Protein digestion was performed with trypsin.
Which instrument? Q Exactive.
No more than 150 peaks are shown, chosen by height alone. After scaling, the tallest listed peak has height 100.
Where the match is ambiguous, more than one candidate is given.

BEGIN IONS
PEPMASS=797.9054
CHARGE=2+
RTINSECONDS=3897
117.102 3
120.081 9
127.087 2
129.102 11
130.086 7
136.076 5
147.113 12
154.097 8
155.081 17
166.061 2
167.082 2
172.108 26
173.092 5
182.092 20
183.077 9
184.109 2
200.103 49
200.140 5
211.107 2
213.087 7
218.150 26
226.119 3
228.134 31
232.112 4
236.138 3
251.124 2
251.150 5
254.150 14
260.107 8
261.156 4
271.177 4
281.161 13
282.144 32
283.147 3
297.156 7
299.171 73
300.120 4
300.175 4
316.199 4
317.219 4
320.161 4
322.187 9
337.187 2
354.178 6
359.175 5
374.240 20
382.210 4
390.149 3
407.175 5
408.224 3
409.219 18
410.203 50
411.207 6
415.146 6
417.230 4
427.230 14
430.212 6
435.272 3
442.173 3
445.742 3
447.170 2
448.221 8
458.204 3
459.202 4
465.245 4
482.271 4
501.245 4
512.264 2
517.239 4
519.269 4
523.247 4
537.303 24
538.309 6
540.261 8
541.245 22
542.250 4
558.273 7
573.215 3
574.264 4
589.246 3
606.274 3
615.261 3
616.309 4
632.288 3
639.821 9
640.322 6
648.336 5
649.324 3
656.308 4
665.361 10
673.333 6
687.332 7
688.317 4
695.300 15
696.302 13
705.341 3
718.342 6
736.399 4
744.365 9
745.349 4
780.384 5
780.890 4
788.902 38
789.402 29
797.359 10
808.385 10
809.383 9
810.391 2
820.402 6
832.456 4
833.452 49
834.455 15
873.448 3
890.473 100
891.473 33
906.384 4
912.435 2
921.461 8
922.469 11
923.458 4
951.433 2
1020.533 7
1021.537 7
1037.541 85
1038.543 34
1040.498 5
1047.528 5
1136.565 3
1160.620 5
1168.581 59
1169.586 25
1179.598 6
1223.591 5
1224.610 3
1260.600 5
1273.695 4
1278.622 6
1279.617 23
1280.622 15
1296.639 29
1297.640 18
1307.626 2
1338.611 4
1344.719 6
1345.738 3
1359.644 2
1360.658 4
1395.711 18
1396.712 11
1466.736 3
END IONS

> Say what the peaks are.
147.113 y1 +K, 218.150 y2 +A, 317.219 y3 +V, 374.240 y4 +G, 537.303 y5 +Y, 665.361 y6 +Q, 736.399 y7 +A, 833.452 y8 +P, 417.230 y8^2, 890.473 y9 +G, 445.742 y9^2, 1037.541 y10 +F, 1168.581 y11 +M, 1296.639 y12 +Q, 1395.711 y13 +V, 1466.736 y14 +A, 200.103 b2 +QA, 299.171 b3 +V, 427.230 b4 +Q, 558.273 b5 +M, 705.341 b6 +F, 129.102 y1-18, 130.086 y1-17, 200.140 y2-18, 648.336 y6-17, 873.448 y9-17, 1279.617 y12-17, 182.092 b2-18, 183.077 b2-17, 281.161 b3-18, 282.144 b3-17, 409.219 b4-18, 410.203 b4-17, 540.261 b5-18, 541.245 b5-17, 687.332 b6-18, 688.317 b6-17, 912.435 b9-18, 1040.498 b10-18, 1359.644 b13-18, 172.108 a2, 271.177 a3, 788.902 p-18^2, 127.087 GP-28 internal, 155.081 GP internal, 226.119 GPA internal, 228.134 VQ internal, 232.112 QM-28 internal, 260.107 QM internal, 297.156 PAQ internal, 320.161 YGV internal, 354.178 GPAQ internal, 359.175 VQM internal, 407.175 QMF internal, 430.212 AVQM internal, 448.221 QYGV internal, 517.239 PAQYG internal, 616.309 PAQYGV internal, 120.081 immonium F, 136.076 immonium Y, 283.147 b3-17 iso1, 300.175 b3 iso1, 411.207 b4-17 iso1, 538.309 y5 iso1, 542.250 b5-17 iso1, 789.402 p-18^2 iso1, 834.455 y8 iso1, 891.473 y9 iso1, 1038.543 y10 iso1, 1169.586 y11 iso1, 1280.622 y12-17 iso1, 1297.640 y12 iso1, 1396.712 y13 iso1

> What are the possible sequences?
#1 QAVQMFGPAQYGVAK | 0.99

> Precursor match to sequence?
Compared with the calculated m/z (797.9060), the error amounts to -0.7 ppm.